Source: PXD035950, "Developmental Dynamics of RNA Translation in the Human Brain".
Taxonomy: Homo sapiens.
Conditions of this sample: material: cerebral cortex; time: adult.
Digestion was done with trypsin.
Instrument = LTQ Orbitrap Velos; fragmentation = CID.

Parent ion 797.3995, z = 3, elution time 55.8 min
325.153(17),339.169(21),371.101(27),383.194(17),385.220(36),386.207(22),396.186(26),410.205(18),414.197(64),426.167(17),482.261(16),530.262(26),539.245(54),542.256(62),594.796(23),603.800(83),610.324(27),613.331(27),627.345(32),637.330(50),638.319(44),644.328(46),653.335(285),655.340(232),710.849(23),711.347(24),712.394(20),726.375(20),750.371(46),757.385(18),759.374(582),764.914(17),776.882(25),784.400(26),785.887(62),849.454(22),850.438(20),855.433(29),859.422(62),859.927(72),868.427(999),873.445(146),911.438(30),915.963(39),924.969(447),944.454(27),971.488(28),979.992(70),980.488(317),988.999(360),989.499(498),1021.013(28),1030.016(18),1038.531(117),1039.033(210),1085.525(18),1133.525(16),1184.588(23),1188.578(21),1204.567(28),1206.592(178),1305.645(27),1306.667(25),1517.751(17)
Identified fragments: 383.194 is internal-APDV, 385.220 is y3, 396.186 is b5-H2O, 414.197 is b5, 542.256 is b6, 594.796 is y10-H2O 2+, 603.800 is y10 2+, 613.331 is y5, 627.345 is a7, 637.330 is b7-H2O, 638.319 is b7-NH3, 644.328 is y11-H2O 2+, 653.335 is y11 2+, 655.340 is b7, 710.849 is y12 2+, 711.347 is y12 2+ isotope, 712.394 is y6, 750.371 is y13-H2O 2+, 759.374 is y13 2+, 784.400 is b8-H2O, 785.887 is y14-H2O 2+, 849.454 is y7, 855.433 is b9-H2O, 859.422 is y15-H2O 2+, 859.927 is y15-H2O 2+ isotope, 868.427 is y15 2+, 873.445 is b9, 915.963 is y16-H2O 2+, 924.969 is y16 2+, 979.992 is y17-H2O 2+, 980.488 is y8, 988.999 is y17 2+, 989.499 is y17 2+ isotope, 1030.016 is y18-NH3 2+, 1038.531 is y18 2+, 1039.033 is y18 2+ isotope, 1085.525 is b11, 1184.588 is b12, 1188.578 is y10-H2O, 1206.592 is y10, 1517.751 is y13
Top hit: GGAEVQIFAPDVPQ[Deamidated]MHVIDHTK, probability 0.98
PTMs: deamidation on Q14
Chemical formula: C106H164N28O33S
Calculated mass: 2389.1736 Da
Backbone bonds with an ion: 13 of 21
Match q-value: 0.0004
Neutral mass: 2389.177 Da